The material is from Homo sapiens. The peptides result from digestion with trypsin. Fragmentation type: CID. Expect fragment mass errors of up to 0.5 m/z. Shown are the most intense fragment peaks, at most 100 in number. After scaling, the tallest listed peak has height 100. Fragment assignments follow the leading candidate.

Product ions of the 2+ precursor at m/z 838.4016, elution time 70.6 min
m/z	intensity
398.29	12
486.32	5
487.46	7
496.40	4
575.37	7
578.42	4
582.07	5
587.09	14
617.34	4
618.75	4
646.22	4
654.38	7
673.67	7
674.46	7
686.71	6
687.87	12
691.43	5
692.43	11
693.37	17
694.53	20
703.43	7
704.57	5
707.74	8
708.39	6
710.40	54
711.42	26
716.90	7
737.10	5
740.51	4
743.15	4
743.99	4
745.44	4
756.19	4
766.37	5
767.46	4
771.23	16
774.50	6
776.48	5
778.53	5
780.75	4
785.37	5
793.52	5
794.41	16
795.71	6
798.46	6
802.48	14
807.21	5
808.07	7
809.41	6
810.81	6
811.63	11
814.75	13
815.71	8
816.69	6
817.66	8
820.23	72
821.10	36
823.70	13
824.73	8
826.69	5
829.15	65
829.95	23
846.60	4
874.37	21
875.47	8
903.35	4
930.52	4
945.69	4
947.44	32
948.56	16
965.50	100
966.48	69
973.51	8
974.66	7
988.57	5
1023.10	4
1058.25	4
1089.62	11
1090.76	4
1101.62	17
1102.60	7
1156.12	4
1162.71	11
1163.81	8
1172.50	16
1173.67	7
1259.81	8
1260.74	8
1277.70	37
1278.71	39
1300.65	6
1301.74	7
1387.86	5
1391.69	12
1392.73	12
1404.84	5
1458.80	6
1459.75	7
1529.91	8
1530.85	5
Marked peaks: 575.37 y6, 587.09 b4 or b10²⁺, 703.43 y7, 745.44 b6, 785.37 y8-NH3, 802.48 y8, 829.15 parent-H2O²⁺, 874.37 b7, 875.47 b7 iso1, 973.51 b8, 988.57 y10, 1089.62 y11, 1090.76 y11 iso1, 1101.62 b9, 1102.60 b9 iso1, 1172.50 b10, 1173.67 b10 iso1, 1300.65 b11, 1458.80 b13
Shortlist:
  (fo)-SRWETGEVQAQSAAK, probability 35%
Observed mass: 1674.789 Da